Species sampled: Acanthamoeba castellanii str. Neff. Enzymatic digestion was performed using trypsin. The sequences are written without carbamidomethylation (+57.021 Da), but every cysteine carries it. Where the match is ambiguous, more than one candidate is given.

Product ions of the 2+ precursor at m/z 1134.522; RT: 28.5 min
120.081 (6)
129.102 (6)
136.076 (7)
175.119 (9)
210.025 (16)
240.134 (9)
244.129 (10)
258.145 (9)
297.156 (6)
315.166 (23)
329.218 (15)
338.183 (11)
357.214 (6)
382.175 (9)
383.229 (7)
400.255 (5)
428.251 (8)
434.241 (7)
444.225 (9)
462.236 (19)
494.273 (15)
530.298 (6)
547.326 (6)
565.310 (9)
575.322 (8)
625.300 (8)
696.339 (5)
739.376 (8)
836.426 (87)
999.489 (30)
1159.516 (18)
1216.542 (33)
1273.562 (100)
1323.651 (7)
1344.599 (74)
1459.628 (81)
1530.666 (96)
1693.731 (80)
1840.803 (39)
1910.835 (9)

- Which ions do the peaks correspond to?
  immonium F: 120.08
immonium Y: 136.08
y1: 175.12
b3-H2O: 240.13
internal SGV: 244.13
b3: 258.15
internal SGVA: 315.17
a4: 329.22
y2: 338.18
b4: 357.21
internal AFY: 382.18
a5: 400.26
b5: 428.25
y4: 494.27
a6: 547.33
y5: 565.31
b6: 575.32
y7: 739.38
y8: 836.43
y9: 999.49
y10: 1159.52
y11: 1216.54
y12: 1273.56
y13: 1344.60
y14: 1459.63
y15: 1530.67
y16: 1693.73
y17: 1840.80

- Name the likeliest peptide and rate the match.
  - ISGVAFYADAGGCYPSSAGVYR (secure, 99%)

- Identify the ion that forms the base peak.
  m/z 1273.562: y12, the last 12 residues (GGCYPSSAGVYR), charge 1+.

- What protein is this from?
  Uncharacterized protein (ACA1_074730, L8HHH3), residues 57 to 78.